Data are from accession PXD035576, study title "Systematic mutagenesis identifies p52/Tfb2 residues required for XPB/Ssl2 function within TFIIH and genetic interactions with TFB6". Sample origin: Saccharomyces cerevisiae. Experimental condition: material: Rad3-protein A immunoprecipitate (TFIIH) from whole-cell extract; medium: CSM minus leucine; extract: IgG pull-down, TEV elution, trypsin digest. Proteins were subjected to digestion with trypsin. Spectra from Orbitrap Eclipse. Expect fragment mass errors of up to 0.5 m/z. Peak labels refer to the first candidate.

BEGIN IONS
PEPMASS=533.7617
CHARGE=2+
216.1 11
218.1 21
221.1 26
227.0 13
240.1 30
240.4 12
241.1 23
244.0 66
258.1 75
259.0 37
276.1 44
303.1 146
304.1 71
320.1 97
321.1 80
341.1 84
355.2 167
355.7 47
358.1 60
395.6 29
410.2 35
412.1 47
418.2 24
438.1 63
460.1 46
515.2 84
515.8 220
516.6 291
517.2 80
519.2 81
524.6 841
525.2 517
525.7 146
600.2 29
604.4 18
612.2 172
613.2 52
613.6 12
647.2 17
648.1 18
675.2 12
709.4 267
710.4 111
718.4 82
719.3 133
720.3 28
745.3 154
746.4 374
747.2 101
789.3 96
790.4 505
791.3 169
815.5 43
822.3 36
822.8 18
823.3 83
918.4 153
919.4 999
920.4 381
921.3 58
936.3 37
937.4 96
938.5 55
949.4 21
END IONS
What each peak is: 218.1 (y_2), 418.2 (y_4), 515.2 (y_5), 258.1 (y_5^2), 612.2 (y_6), 709.4 (y_7), 355.2 (y_7^2), 823.3 (y_8), 412.1 (y_8^2), 244.0 (b_2), 358.1 (b_3), 227.0 (b_2-17), 341.1 (b_3-17), 438.1 (b_4-17), 524.6 (p-18^2), 613.2 (y_6 iso1), 710.4 (y_7 iso1)
What it could be:
1. QDNPPPEAAK | 99%
Chemical formula: C45H71N13O17
Theoretical neutral mass: 1065.5091 Da
Precursor error: -0.2 ppm
Share of listed intensity explained: 28%
Bond coverage: 6 of 9
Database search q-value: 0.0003
Source protein: Serine/arginine (SR)-type shuttling mRNA binding protein GBP2 (GBP2, P25555)
Species: Saccharomyces cerevisiae
Measured neutral mass: 1065.509 Da